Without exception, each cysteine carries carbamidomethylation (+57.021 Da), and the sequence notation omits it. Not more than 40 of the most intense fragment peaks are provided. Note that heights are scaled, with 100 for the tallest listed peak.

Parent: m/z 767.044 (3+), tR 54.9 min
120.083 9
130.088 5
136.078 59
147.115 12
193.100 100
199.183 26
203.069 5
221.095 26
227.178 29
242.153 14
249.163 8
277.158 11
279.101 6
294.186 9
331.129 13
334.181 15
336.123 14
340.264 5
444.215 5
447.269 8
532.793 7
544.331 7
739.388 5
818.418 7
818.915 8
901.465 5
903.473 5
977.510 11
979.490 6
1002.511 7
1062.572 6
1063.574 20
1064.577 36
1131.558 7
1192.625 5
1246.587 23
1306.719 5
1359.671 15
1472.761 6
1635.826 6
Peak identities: 120.083 [F immonium]; 130.088 [y1-NH3]; 136.078 [Y immonium]; 147.115 [y1]; 193.100 [a2]; 199.183 [internal LI-CO]; 203.069 [internal DS]; 221.095 [b2]; 227.178 [internal LI]; 242.153 [internal AGI]; 277.158 [y2-NH3]; 279.101 [internal YD]; 294.186 [y2]; 331.129 [internal DSAG]; 334.181 [internal GIY]; 336.123 [b3]; 447.269 [internal GIYL]; 544.331 [y4]; 818.418 [y13++]; 818.915 [y13++ M+1]; 901.465 [y7]; 903.473 [y15++]; 1002.511 [y8]; 1131.558 [y9]; 1246.587 [y10]; 1359.671 [y11]; 1472.761 [y12]; 1635.826 [y13]
Leading candidate: GYDSAGIYLIDETNQDHLFK
How sure: high
Other possibilities: n/a
Intensity explained: 79%; From protein: Glutamine--fructose-6-phosphate aminotransferase [isomerizing] (glmS, A0A5F0MH84); Taxon: Carnobacterium divergens; Precursor neutral mass: 2298.110 Da

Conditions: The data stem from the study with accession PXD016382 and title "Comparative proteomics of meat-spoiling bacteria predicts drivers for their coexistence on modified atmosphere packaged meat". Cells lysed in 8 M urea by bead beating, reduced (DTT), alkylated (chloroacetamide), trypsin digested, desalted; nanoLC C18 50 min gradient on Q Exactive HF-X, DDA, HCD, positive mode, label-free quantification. Experimental condition: material: bacterial cells; medium: meat simulation medium; time: exponential growth phase. The proteins had been digested by trypsin. These are HCD spectra acquired on Q Exactive HF-X.